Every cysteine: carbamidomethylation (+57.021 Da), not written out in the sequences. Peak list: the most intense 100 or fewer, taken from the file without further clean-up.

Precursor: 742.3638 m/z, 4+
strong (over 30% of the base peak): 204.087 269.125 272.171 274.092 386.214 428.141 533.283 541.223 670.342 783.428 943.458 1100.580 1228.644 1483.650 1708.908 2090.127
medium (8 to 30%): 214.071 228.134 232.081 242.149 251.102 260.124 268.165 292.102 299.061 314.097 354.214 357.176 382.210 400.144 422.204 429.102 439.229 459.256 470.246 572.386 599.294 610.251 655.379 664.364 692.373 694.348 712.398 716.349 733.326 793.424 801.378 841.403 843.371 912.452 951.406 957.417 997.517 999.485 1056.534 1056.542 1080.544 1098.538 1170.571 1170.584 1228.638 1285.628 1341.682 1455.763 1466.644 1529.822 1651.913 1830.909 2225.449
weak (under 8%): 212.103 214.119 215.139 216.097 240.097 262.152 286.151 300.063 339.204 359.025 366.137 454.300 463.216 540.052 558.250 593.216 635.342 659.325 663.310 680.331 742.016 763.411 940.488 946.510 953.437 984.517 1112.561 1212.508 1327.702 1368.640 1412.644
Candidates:
* LQSVHEVFSAPAVASGTGQTSAELEAHSR	90%
Modifications: none | Error: -9.1 ppm | Intensity explained: 11% | Observed mass: 2965.426 Da
Ions assigned: 242.149 [b2], 262.152 [y2], 470.246 [y4], 599.294 [y5], 694.348 [b6], 793.424 [b7], 801.378 [y16²⁺], 841.403 [y7], 912.452 [y8], 940.488 [b8], 999.485 [y9], 1080.544 [b10-H2O], 1098.538 [b10], 1285.628 [y12], 1368.640 [y13-H2O]

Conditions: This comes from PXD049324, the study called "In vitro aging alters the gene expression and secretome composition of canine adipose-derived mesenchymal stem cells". organism=Canis lupus familiaris. Recorded for this sample: strain: adipose-derived mesenchymal stem cells; material: secretome (conditioned culture medium); health: healthy donor; medium: serum-free DMEM low glucose, 48 h; extract: TCA/deoxycholate protein precipitation, trypsin digest. Enzymatic digestion was performed using trypsin. The data come from Q Exactive Plus.